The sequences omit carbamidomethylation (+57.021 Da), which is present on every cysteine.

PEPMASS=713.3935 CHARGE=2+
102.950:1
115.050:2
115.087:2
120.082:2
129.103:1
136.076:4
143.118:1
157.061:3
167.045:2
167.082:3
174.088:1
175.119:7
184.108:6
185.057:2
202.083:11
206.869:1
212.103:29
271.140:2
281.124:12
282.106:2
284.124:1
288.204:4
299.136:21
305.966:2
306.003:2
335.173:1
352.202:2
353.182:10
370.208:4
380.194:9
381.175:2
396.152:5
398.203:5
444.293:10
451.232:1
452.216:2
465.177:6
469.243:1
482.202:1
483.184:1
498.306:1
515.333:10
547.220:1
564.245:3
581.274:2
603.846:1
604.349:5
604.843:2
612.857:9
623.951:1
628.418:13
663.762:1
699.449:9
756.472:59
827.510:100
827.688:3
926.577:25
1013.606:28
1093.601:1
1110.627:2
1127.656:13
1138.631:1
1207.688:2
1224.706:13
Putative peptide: SNPNSVAGALAGVLR
Confidence: 0.99
Modifications: none; Mass error: -0.8 ppm; Intensity explained: 84%; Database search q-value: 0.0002; Observed mass: 1424.772 Da
Identified fragments: 827.510 y9, 756.472 y8, 212.103 int(NP), 1013.606 y11, 926.577 y10, 299.136 b3, 1224.706 y13, 1127.656 y12, 628.418 y6, 281.124 b3-H2O, 202.083 b2, 444.293 y4, 515.333 y5, 612.857 y13^2+, 699.449 y7, 175.119 y1, 184.108 int(NP-CO), 604.349 y13-NH3^2+, 398.203 int(PNSV), 396.152 b4-NH3, 288.204 y2, 1207.688 y13-NH3, 282.106 b3-NH3, 185.057 b2-NH3, 581.274 b6-H2O, 271.140 a3, 1110.627 y12-NH3, 603.846 y13-H2O^2+, 174.088 a2, 498.306 y5-NH3, 469.243 int(PNSVA), 482.202 b5-H2O, 483.184 b5-NH3

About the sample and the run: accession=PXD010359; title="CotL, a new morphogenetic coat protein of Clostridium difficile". Sample organism: Clostridioides difficile 630. The proteins had been digested by trypsin. Which instrument and fragmentation? Q Exactive HF and HCD.